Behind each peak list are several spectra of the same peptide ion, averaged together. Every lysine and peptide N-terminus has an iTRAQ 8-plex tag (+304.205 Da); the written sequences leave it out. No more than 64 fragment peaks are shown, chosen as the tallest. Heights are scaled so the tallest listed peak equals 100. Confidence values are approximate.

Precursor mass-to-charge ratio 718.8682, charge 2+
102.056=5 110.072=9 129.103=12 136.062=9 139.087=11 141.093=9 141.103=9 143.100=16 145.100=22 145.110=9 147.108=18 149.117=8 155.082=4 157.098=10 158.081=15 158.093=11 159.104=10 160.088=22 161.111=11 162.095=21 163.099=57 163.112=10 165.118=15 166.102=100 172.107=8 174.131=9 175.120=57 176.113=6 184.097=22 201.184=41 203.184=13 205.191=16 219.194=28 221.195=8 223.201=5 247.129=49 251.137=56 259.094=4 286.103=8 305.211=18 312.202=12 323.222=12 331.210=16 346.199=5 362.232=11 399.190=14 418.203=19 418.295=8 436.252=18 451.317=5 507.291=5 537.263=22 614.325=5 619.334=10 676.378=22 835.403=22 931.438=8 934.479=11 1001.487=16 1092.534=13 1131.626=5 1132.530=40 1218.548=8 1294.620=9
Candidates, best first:
#1 MANAMGPEGVR | probable
Monoisotopic mass: 1435.7219 Da; Share of listed intensity explained: 14%; Cleavages seen: 5 of 10; Protein: Enoyl-[acyl-carrier-protein] reductase [NADH] FabI (fabI, P0AEK4); Residues: 173-183; Organism: Escherichia coli
Peak assignments: 175.120 y1, 331.210 y3, 614.325 y6, 1001.487 y10, 436.252 b1, 507.291 b2, 158.093 y1-NH3, 102.056 immonium E, 305.211 intact tag

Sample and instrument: Organism: Escherichia coli. Precursors were fragmented using HCD.